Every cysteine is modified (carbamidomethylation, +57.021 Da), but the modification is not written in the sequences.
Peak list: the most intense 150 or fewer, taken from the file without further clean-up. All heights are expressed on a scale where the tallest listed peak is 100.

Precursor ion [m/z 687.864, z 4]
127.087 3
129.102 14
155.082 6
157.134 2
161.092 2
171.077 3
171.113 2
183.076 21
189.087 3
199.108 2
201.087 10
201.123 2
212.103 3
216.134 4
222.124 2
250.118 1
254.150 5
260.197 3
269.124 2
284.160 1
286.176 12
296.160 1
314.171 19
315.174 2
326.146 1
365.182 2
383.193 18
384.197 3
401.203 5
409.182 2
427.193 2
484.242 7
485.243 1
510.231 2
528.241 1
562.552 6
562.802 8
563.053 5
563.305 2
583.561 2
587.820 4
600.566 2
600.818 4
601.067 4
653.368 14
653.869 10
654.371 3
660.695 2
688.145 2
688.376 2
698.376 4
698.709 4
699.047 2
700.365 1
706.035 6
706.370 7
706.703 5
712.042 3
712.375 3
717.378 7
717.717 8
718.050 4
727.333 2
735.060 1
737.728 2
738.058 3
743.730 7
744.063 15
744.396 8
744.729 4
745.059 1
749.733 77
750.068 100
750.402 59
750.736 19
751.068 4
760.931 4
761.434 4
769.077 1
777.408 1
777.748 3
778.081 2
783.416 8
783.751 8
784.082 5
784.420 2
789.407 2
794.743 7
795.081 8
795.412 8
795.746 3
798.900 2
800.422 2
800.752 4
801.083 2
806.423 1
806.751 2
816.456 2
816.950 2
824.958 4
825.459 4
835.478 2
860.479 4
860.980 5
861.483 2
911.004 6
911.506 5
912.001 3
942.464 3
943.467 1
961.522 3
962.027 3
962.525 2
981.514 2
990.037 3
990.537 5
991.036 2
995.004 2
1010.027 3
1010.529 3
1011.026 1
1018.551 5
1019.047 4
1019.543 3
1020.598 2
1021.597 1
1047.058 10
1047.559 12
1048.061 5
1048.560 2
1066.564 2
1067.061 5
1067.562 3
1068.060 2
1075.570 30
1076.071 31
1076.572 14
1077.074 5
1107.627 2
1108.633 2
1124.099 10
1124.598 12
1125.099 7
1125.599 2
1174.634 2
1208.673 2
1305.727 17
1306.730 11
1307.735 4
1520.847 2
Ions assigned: y2 (260.197), y6 (835.478), y8 (1020.598), y9 (1107.627), y10 (1208.673), y11 (1305.727), y11++ (653.368), y13 (1520.847), y13++ (760.931), y14++ (824.958), y15++ (860.479), y16++ (911.004), y17++ (961.522), y18++ (990.037), y19++ (1018.551), y20++ (1047.058), y20+++ (698.376), y21++ (1075.570), y21+++ (717.378), y22++ (1124.099), y22+++ (749.733), y23+++ (783.416), b2 (201.087), b3 (314.171), b4 (401.203), y19-NH3++ (1010.027), y21-H2O++ (1066.564), y21-NH3++ (1067.061), b2-H2O (183.076), b3-H2O (296.160), b4-H2O (383.193), b5-H2O (484.242), a3 (286.176), int PG-CO (127.087), int PG (155.082), int ST-CO (161.092), int ST-H2O (171.077), int TP-CO (171.113), int ST (189.087), int TP (199.108), int LS (201.123), int PGG (212.103), int SK (216.134), int PGGG (269.124), int PGGGG (326.146), int PGGGGT (427.193), b3 isotope (315.174), b4-H2O isotope (384.197), b5-H2O isotope (485.243), y11++ isotope (653.869), y11++ 2nd isotope (654.371), y20+++ isotope (698.709), y20+++ 2nd isotope (699.047), y21+++ isotope (717.717), y21+++ 2nd isotope (718.050), y22+++ isotope (750.068), y22+++ 2nd isotope (750.402), y22+++ 3rd isotope (750.736), y13++ isotope (761.434), y23+++ isotope (783.751), y23+++ 2nd isotope (784.082), y23+++ 3rd isotope (784.420), y14++ isotope (825.459), y15++ isotope (860.980), y15++ 2nd isotope (861.483), y16++ isotope (911.506), y16++ 2nd isotope (912.001), y17++ isotope (962.027), y17++ 2nd isotope (962.525), y18++ isotope (990.537), y18++ 2nd isotope (991.036), y19-NH3++ isotope (1010.529), y19-NH3++ 2nd isotope (1011.026), y19++ isotope (1019.047), y19++ 2nd isotope (1019.543), y8 isotope (1021.597), y20++ isotope (1047.559), y20++ 2nd isotope (1048.061), y20++ 3rd isotope (1048.560), y21-NH3++ isotope (1067.562), y21-NH3++ 2nd isotope (1068.060), y21++ isotope (1076.071), y21++ 2nd isotope (1076.572), y21++ 3rd isotope (1077.074), y9 isotope (1108.633), y22++ isotope (1124.598), y22++ 2nd isotope (1125.099), y22++ 3rd isotope (1125.599), y11 isotope (1306.730), y11 2nd isotope (1307.735)
Candidate: [Acetyl]-SALSTPGGGGTTAQSKPTSGKQRYQKL
How sure: 0.99
Molecular formula: C116H194N36O41
Explained intensity: 78%
Protein match: Protein PRRC2C-like (LOC113493000, A0A7E5VE28)
Protein positions: 2-28
Species: Trichoplusia ni
Measured neutral mass: 2747.427 Da
Residues whose order the peaks leave open: S1-A2, S15-K16, G20-K21, Q22-Q25, K26-L27

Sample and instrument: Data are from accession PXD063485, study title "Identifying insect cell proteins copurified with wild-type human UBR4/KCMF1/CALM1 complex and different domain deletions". Sampled organism(s): Trichoplusia ni. Sample details: strain: High Five cells; material: purified recombinant human UBR4/KCMF1/CALM1 complex with copurified insect proteins; extract: HisTrap affinity and size-exclusion purification. The peptides result from digestion with Asp-N. MS instrument: Orbitrap Exploris 480 | fragmentation: HCD.